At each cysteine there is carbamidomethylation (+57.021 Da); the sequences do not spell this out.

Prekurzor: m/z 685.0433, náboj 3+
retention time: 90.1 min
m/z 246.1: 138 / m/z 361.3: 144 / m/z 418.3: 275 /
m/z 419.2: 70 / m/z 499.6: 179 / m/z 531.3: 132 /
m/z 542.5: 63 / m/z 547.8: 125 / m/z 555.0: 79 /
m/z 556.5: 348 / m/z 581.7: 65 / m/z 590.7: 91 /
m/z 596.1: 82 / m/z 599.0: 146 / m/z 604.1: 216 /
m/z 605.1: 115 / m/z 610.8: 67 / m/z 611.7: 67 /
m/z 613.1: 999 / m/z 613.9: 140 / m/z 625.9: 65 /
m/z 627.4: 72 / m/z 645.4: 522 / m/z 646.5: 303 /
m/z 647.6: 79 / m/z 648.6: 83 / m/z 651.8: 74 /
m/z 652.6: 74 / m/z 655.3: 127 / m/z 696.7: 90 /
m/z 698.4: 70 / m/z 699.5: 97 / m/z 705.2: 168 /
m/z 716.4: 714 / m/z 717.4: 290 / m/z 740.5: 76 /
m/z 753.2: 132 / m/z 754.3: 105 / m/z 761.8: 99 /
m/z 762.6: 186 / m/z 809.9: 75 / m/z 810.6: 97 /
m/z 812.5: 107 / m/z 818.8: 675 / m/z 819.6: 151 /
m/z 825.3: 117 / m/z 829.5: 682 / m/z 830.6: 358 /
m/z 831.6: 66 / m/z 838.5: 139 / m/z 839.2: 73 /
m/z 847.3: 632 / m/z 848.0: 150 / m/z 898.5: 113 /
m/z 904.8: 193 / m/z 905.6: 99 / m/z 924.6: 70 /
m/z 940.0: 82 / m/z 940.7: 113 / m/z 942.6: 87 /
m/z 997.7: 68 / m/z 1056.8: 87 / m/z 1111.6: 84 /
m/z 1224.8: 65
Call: LRNDQLSAVNILANIGDAR
Confidence: 0.99
PTMs: none
Molecular formula: C86H149N29O29
Monoisotopic mass: 2052.1076 Da
Precursor error: +0.2 ppm
Intensity explained: 70%
Residues the ladder does not order: L1-L6, S7-A8
Fragment assignments: 246.1 y_2, 361.3 y_3, 418.3 y_4, 419.2 y_4 13C, 499.6 b_9^2, 531.3 y_5, 556.5 b_10^2, 604.1 b_11-H2O^2, 613.1 b_11^2, 645.4 y_6, 648.6 y_13-H2O^2, 698.4 y_7-H2O, 705.2 b_13^2 or y_14-H2O^2, 716.4 y_7, 717.4 y_7 13C, 740.5 b_6, 753.2 b_14-H2O^2, 761.8 b_14^2, 812.5 y_8-NH3, 818.8 b_15^2, 829.5 y_8, 830.6 y_8 13C, 847.3 b_16^2, 898.5 b_8, 904.8 b_17^2, 924.6 y_9-H2O, 940.0 b_18^2, 942.6 y_9, 997.7 b_9, 1056.8 y_10, 1111.6 b_10, 1224.8 b_11

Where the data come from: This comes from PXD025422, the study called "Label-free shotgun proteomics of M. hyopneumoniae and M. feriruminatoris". Species in the dataset: Mesomycoplasma hyopneumoniae 232 and Mycoplasma feriruminatoris. Experimental condition: strain: 232; material: cells; medium: Hayflick medium without glucose with 0.5% sodium pyruvate; time: 48 h growth. The protein sample was treated with trypsin for digestion. Fragmentation by CID; spectra measured on LTQ Orbitrap Velos. The fragment scans are low resolution (about ±0.5 m/z).